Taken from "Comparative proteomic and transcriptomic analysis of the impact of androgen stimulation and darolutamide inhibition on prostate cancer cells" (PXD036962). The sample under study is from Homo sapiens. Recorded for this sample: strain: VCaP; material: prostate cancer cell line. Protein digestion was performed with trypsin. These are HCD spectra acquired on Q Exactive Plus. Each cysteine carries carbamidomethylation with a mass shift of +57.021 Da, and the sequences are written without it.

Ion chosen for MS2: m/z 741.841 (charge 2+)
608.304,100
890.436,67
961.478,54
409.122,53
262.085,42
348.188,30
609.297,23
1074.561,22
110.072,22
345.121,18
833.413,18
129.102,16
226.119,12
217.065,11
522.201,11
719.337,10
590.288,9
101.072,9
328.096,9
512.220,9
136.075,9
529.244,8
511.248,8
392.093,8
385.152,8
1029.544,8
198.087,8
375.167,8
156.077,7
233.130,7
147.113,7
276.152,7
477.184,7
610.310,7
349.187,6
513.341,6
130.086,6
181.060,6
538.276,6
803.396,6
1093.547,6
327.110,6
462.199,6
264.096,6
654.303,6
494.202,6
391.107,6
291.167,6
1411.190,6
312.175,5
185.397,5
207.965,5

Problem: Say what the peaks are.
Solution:
147.113	y1 +K
291.167	y3 +GS
348.188	y4 +G
511.248	y5 +Y
608.304	y6 +P
833.413	y8 +PQ
890.436	y9 +G
961.478	y10 +A
1074.561	y11 +L
262.085	b2 +M(ox)N
409.122	b3 +M(ox)
522.201	b4 +L
129.102	y1-18
130.086	y1-17
590.288	y6-18
719.337	y7-17
198.087	b2-64
345.121	b3-64
391.107	b3-18
392.093	b3-17
529.244	b5-64
226.119	int PQ
375.167	int NM(ox)L
462.199	int PYGGS
101.072	immonium Q
136.075	immonium Y

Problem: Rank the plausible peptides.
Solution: M(ox)NM(ox)LAGPQPYGGSK (prob. 99%)

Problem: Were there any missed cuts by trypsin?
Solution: No missed cleavages.

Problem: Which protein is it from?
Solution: 182 kDa tankyrase-1-binding protein (TNKS1BP1, Q9C0C2), residues 81 to 94.